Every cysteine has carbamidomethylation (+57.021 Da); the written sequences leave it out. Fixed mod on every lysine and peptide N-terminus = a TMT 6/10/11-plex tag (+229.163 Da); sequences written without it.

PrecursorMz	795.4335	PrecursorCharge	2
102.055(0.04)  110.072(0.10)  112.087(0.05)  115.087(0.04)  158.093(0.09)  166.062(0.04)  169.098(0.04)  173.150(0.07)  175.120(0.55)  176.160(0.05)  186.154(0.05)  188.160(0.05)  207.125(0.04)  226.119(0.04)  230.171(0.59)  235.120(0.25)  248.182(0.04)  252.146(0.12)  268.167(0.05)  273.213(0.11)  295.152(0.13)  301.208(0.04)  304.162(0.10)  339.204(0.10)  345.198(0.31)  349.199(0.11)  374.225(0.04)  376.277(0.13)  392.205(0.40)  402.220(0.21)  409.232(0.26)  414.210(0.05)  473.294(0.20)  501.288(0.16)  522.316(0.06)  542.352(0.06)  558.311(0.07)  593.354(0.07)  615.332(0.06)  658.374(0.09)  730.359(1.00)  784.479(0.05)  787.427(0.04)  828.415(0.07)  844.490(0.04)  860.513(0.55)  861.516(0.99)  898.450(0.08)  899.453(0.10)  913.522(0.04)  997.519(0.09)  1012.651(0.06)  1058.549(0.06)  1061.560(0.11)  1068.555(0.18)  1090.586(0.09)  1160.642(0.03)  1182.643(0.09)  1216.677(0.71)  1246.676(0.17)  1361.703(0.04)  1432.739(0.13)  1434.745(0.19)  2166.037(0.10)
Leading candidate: DGVGGDPAVALPHR (near certain, 99%)
Mods: only the fixed ones
Molecular formula: C66[13C]4H113N20[15N]O21
Precursor mass error: +0.0 ppm
Protein: Protein ERGIC-53 (LMAN1, P49257)
Taxon: Homo sapiens
Peptide ends: one end was not made by the enzyme
Residues the ladder does not order: P7-A8, P12-H13
Ions assigned: b6 730.359, cleaved tag 230.171, y8 860.513, y1 175.120, y3-NH3 392.205, b1 345.198, y3 409.232, int(PH) 235.120, b2 402.220, a3 473.294, b10 1068.555, b3 501.288, y2-NH3 295.152, immonium H 110.072, int(PAVA) 339.204, y1-NH3 158.093, b9 997.519, b8 898.450, b4 558.311, y5 593.354, b5 615.332, y4 522.316, immonium R-NH3 112.087, int(PAV) 268.167, int(PH-CO) 207.125, a2 374.225, int(PA) 169.098

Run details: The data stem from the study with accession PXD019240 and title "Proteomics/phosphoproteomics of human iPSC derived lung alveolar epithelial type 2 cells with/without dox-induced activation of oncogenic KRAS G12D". The origin of the sample is Homo sapiens. Sample conditions: strain: iPSC line with NKX2-1 GFP and SFTPC tdTomato reporters; material: iPSC-derived alveolar epithelial type 2 cells; genotype: doxycycline-inducible KRAS G12D in AAVS1; extract: whole proteome; tmt mix: doxycycline vs vehicle. Digestion was done with trypsin. The instrument was Q Exactive HF-X. Peaks come from MaxQuant's processed lists, in which most multiply charged fragments are given as 1+.